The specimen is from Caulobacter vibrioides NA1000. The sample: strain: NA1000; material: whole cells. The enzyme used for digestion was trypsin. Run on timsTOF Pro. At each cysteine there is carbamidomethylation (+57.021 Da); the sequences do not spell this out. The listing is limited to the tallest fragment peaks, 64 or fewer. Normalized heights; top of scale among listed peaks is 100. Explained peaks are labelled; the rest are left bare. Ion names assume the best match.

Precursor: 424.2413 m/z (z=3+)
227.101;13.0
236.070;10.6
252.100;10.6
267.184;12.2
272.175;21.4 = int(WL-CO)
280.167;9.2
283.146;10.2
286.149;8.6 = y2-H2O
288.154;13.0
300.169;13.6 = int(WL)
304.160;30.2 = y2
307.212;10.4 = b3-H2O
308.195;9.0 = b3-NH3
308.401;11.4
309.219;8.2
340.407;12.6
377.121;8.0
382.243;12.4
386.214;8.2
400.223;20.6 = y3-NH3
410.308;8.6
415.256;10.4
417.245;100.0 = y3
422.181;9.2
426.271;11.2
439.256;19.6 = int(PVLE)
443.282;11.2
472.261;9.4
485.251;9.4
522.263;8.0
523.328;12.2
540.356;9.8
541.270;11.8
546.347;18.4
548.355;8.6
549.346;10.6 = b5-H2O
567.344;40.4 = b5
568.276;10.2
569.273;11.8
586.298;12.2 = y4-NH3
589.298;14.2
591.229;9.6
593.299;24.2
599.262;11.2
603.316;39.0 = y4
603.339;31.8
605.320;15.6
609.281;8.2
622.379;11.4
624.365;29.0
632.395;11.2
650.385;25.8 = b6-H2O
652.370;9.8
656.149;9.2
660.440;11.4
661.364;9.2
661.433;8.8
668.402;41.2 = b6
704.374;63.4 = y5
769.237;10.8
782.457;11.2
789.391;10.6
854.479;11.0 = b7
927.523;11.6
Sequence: KPVLETWLER [90%]
PTMs: none; Molecular formula: C59H95N15O16; Mass error: -4.8 ppm; Share of listed intensity explained: 46%; Taxon: Caulobacter vibrioides; Observed mass: 1269.702 Da